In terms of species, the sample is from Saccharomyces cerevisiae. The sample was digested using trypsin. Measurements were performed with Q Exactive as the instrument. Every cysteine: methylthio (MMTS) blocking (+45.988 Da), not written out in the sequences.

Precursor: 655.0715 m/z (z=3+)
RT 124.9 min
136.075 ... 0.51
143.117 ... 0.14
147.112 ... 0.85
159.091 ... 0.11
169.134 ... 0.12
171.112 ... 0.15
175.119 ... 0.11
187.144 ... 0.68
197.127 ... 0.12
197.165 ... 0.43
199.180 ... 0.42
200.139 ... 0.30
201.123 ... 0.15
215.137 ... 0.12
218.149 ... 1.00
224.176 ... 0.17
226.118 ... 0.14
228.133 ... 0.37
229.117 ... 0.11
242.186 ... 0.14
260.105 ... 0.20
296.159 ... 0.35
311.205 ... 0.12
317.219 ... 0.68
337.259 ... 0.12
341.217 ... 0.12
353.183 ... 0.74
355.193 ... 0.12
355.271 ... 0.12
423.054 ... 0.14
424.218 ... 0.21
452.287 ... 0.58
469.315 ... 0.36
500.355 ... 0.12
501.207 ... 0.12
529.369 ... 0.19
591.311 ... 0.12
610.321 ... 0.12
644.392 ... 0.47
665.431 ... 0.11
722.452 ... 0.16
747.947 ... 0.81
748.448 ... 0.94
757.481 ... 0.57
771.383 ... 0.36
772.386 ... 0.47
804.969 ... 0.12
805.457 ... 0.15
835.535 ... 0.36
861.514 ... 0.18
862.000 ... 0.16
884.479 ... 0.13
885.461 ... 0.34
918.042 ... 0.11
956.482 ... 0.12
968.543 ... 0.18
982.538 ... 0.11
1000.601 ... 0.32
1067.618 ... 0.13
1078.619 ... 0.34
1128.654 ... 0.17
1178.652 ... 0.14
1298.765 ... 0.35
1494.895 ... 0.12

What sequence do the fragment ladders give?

With m/z 655.0715 and charge 3+, the precursor has a neutral mass of 1962.193 Da.

y ions in order from the C-terminus, measured from water plus a proton (19.018):
y1 147.112: +128.094 = K
y2 218.149: +71.037 = A
y3 317.219: +99.070 = V
y5 529.369: +212.150 = a gap that fits L/I + V (order open)
y6 644.392: +115.023 = D
y7 757.481: +113.089 = L/I
y9 1000.601: +243.120 = a gap that fits D + K, or G + W, or R + S (order open)
y10 1128.654: +128.053 = Q
y12 1298.765: +170.111 = a gap that fits A + V, or G + L/I (order open)
y14 1494.895: +196.130 = a gap that fits P + V (order open)
Going from the last y ion to the whole peptide (MH+): 468.30 = a gap of unknown composition

With a proton (1.007) as the starting point, the b ladder from the N-terminus reads:
b2 242.186: +241.179 = a gap that fits K + L/I (order open)
b3 355.271: +113.085 = L/I
b4 469.315: +114.044 = N
b6 665.431: +196.116 = a gap that fits P + V (order open)
b7 722.452: +57.021 = G
b8 835.535: +113.083 = L/I
b10 1078.619: +243.084 = a gap that fits D + Q, or E + N, or G + W (order open)

The complement of y 1000.601 lies 115.01 from b 1078.619: D
The complement of y 757.481 lies 128.11 from b 1078.619: K

Sequence with mass gaps: {241.179}LN{196.116}GLQDKLD{212.150}VAK. Each L may be isoleucine.

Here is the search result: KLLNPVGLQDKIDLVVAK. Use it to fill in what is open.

241.179: KL, 241.179 by calculation
196.116: PV, 196.121 by calculation
212.150: LV, 212.152 by calculation
Peptide mass: 1962.188 Da (calculated).

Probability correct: 0.99
Interpreted peaks:
  218.15 y(2)
  748.45 y(14)^2+ M+1
  147.11 y(1)
  747.95 y(14)^2+
  317.22 y(3)
  452.29 b(4)-17
  757.48 y(7)
  644.39 y(6)
  228.13 LN internal
  469.32 b(4)
  835.54 b(8)
  1298.77 y(12)
  1078.62 b(10)
  1000.60 y(9)
  200.14 y(2)-18
  529.37 y(5)
  861.51 y(16)^2+
  1128.65 y(10)
  224.18 b(2)-18
  722.45 b(7)
  201.12 y(2)-17
  171.11 GL internal
  143.12 GL-28 internal
  242.19 b(2)
  169.13 b(3)-18^2+
  337.26 b(3)-18
  1494.90 y(14)
  341.22 LLN internal
  197.13 PV internal
  610.32 PVGLQD internal
  355.27 b(3)
  804.97 y(15)^2+
  665.43 b(6)
  918.04 y(17)^2+
  229.12 ID internal